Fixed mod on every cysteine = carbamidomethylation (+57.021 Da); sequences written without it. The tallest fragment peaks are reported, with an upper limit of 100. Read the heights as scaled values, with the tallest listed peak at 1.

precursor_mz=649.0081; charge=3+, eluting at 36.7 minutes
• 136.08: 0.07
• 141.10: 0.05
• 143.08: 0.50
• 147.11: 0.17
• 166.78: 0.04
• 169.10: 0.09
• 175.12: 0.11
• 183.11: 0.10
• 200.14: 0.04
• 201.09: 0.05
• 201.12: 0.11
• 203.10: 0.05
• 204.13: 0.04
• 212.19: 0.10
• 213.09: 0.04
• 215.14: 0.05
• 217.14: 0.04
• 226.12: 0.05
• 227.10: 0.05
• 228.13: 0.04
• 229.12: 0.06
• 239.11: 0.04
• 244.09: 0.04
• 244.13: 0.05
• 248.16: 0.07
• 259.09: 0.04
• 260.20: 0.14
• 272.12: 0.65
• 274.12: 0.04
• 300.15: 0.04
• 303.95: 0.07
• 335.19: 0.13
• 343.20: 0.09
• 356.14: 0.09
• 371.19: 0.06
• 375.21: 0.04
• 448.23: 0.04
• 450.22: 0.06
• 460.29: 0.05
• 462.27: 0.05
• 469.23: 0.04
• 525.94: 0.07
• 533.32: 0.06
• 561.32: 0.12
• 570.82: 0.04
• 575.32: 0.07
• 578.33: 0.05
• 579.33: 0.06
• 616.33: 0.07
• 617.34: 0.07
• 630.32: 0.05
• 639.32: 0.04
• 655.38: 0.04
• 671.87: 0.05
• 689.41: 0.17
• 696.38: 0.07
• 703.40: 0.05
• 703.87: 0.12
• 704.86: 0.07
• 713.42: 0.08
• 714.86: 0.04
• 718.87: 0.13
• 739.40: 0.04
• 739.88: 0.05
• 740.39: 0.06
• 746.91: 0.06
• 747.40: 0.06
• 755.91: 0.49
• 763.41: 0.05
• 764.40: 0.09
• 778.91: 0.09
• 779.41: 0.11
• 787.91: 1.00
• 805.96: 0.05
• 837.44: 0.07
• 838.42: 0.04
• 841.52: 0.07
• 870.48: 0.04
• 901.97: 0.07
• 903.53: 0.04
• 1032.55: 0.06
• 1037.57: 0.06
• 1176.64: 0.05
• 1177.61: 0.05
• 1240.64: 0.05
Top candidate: AAEVPAPIRDLSM[Oxidation]KDSTK, near certain
Modifications: oxidation on M13; Formula: C82H141N23O29S; Precursor error: +2.0 ppm; Explained intensity: 55%; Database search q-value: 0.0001
Peaks accounted for: int(PA-CO) 141.10 | b2 143.08 | y1 147.11 | int(PA) 169.10 | int(LS-H2O) 183.11 | int(AE) 201.09 | int(LS) 201.12 | int(EV) 229.12 | a3 244.13 | y2 248.16 | b3 272.12 | int(AEV) 300.15 | y3 335.19 | a4 343.20 | b4 371.19 | y4 450.22 | y12-CH4SO^2 671.87 | y12^2 703.87 | b14-NH3^2 739.88 | b14-NH3^2+i 740.39 | y14-CH4SO^2 755.91 | y14-H2O^2 778.91 | y14-H2O^2+i 779.41 | y14^2 787.91 | y15^2 837.44 | y16^2 901.97

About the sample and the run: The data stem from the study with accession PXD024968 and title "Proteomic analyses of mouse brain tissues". The analysed material came from Mus musculus. The proteins had been digested by trypsin. For these measurements the instrument was Q Exactive HF and fragmentation was done by HCD.